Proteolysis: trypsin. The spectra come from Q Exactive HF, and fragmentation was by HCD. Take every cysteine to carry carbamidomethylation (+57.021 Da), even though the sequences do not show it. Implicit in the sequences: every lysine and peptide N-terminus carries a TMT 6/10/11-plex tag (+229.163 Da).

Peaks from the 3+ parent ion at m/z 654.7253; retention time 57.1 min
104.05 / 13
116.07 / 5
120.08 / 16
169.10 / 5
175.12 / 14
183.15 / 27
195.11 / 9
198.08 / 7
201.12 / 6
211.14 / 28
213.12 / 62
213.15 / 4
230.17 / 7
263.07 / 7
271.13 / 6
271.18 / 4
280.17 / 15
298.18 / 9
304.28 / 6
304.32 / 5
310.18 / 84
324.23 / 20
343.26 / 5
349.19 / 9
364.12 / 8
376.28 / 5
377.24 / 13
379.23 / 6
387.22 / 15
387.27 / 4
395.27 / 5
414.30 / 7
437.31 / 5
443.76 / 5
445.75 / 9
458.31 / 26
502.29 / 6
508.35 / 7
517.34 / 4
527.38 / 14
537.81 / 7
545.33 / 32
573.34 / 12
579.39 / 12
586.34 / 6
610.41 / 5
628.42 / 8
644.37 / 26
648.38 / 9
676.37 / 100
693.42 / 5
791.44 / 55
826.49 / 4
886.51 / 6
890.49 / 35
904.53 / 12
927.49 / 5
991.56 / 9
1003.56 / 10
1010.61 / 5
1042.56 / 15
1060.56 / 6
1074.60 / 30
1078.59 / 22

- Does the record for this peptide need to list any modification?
  Yes. Modification list: oxidation on M5.

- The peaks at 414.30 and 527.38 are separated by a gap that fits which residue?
  The observed gap, 113.08, agrees with the residue mass of leucine or isoleucine (L/I), 113.08.

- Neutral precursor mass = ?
  That works out to 1961.154 Da: (m/z − 1.00728) × 3.

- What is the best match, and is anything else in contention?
  IALTM[Oxidation]DLAPLLLAAPPP
Estimated confidence: almost certain

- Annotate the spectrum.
  m/z 104.05: M immonium
m/z 116.07: y1
m/z 195.11: y2-H2O
m/z 213.12: y2
m/z 230.17: intact tag
m/z 310.18: y3
m/z 324.23: int(PLL)
m/z 343.26: b1
m/z 364.12: int(TM[Oxidation]D)
m/z 395.27: int(LAPL)
m/z 414.30: b2
m/z 437.31: int(PLLL)
m/z 508.35: int(PLLLA)
m/z 527.38: b3
m/z 579.39: int(PLLLAA)
m/z 610.41: b4-H2O
m/z 628.42: b4
m/z 826.49: b6-CH4SO
m/z 890.49: b6
m/z 1003.56: b7
m/z 1010.61: b8-CH4SO
m/z 1074.60: b8

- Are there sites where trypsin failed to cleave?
  Missed sites: 0.